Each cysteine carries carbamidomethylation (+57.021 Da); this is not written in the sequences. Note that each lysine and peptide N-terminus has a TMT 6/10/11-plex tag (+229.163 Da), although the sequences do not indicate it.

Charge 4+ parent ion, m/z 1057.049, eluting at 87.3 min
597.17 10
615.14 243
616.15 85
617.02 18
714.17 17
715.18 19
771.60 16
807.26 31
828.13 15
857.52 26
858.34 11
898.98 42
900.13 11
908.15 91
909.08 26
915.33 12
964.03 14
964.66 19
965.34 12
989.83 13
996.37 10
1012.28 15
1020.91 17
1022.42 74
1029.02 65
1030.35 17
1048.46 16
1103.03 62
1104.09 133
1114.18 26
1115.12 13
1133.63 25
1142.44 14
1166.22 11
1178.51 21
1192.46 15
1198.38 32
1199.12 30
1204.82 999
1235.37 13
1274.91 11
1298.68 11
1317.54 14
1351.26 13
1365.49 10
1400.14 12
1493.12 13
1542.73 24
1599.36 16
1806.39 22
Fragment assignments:
615.14  y5
807.26  b14²⁺
857.52  b15²⁺ +T
908.15  b16²⁺ +T
1114.18  b20²⁺
1178.51  b21²⁺ +Q
1542.73  b27²⁺
1806.39  b32²⁺
616.15  y5 iso1
Ranking: {"SQIHAPAPAPNDLATTPESVQLQDSWVLNSNVPLETR": "fairly confident, 90%"}
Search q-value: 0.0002

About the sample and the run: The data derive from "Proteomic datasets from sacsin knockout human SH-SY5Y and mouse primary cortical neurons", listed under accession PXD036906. Biological source: Mus musculus. Enzyme used for proteolysis: trypsin. Fragmentation: CID. Expect fragment mass errors of up to 0.5 m/z.